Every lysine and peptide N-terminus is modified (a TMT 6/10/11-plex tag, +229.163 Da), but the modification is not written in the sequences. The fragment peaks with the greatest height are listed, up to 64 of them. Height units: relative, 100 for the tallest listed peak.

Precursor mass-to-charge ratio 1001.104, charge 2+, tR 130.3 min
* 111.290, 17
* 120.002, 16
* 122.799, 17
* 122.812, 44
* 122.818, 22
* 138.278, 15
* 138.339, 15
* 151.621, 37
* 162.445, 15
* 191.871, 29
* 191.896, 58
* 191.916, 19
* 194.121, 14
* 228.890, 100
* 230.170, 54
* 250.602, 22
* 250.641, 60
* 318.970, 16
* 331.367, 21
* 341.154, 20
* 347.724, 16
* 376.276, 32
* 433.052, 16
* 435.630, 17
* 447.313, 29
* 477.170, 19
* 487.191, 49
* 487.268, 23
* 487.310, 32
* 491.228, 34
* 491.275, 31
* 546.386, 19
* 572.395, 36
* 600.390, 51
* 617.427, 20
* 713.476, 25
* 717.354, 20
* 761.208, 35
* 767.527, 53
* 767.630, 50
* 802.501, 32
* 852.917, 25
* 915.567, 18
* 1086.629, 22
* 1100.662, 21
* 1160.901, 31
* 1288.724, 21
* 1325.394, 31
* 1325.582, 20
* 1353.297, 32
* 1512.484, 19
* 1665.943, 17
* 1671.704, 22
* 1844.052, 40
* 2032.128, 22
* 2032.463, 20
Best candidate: TVGIIGMGQIGQAVAK
Confidence: confident, 99%
Mods: only the fixed ones
Formula: C83[13C]8H159N21[15N]2O24S
Theoretical neutral mass: 2000.1858 Da
Matched intensity: 25%
Bond coverage: 10 of 15
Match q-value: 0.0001
Observed mass: 2000.193 Da
Fragment annotation: 230.170 [cleaved tag]; 376.276 [y1]; 447.313 [y2]; 487.310 [b3]; 546.386 [y3]; 572.395 [a4]; 600.390 [b4]; 617.427 [y4]; 713.476 [b5]; 802.501 [y6]; 915.567 [y7]; 1086.629 [b9]; 1100.662 [y9]; 1288.724 [y11]

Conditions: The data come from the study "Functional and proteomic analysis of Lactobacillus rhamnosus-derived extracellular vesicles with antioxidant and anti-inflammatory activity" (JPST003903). In terms of species, the sample is from Lacticaseibacillus rhamnosus. Recorded for this sample: strain: BS-Pro-8 (KCTC 15876BP); material: bacterial vesicles (extracellular vesicles and cell-derived vesicles, pooled); method: TMT 6-plex, nano-LC C18, Orbitrap Exploris 480; tmt channels: extracellular vesicles and cell-derived vesicles. Protease used: trypsin. The fragments were produced by HCD.